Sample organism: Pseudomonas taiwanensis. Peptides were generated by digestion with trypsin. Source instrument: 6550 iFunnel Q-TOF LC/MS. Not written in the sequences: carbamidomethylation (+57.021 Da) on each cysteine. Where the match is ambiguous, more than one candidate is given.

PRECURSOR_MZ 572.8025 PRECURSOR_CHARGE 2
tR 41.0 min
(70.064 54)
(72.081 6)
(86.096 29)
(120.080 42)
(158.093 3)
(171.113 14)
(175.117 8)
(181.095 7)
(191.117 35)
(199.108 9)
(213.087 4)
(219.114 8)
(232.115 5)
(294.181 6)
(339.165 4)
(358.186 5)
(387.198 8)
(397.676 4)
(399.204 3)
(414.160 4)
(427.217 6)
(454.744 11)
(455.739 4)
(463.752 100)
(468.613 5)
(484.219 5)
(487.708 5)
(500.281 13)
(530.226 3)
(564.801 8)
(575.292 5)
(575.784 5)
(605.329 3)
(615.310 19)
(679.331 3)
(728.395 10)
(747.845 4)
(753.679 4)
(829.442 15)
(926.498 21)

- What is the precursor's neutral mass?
  Multiplying (m/z − 1.00728) by 2 gives a neutral mass of 1143.590 Da.

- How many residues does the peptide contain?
  A total of 10 residues.

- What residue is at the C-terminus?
  Arginine, written R.

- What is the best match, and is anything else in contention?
  AFPTIDLPDR - 99%

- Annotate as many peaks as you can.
  - P immonium, 70.064
- L/I immonium, 86.096
- F immonium, 120.080
- y1-NH3, 158.093
- internal PT-CO, 171.113
- y1, 175.117
- internal PT-H2O, 181.095
- a2, 191.117
- internal PT, 199.108
- internal PD, 213.087
- b2, 219.114
- y3, 387.198
- b4-H2O, 399.204
- internal PTID, 427.217
- y8-H2O^2, 454.744
- y8^2, 463.752
- y4, 500.281
- y5, 615.310
- y6, 728.395
- y7, 829.442
- y8, 926.498

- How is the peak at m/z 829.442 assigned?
  The peak at m/z 829.442 is the ion y7, which here means the last 7 residues (TIDLPDR), charge 1+.

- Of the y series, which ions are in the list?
  y1, y3, y4, y5, y6, y7 and y8.